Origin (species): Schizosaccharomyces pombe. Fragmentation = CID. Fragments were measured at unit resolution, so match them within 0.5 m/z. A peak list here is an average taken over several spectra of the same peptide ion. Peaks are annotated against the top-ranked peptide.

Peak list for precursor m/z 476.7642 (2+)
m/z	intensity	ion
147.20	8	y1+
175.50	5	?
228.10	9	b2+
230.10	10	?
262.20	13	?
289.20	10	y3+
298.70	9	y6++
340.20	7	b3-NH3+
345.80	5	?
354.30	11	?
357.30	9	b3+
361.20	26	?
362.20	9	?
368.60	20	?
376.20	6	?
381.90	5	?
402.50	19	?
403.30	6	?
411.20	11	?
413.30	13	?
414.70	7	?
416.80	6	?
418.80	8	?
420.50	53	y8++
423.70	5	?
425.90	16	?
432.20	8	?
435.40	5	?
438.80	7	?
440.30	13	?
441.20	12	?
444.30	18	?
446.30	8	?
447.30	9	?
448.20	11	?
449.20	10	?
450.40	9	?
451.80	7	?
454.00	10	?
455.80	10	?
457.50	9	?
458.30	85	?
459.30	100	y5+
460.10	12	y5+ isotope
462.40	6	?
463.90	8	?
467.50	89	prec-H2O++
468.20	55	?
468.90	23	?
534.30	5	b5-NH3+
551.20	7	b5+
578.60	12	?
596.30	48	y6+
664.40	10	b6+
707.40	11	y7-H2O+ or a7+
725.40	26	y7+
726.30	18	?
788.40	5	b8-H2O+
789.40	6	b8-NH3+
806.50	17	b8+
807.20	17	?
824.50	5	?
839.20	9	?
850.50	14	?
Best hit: INEHGIAAK (0.99)
PTMs: none
Theoretical neutral mass: 951.5138 Da
Explained intensity: 42%
Cleavages seen: 7 of 8
From protein: 4-nitrophenylphosphatase (pho2, Q00472)
Protein positions: 71-79
Species: Schizosaccharomyces pombe
Residues whose order the peaks leave open: none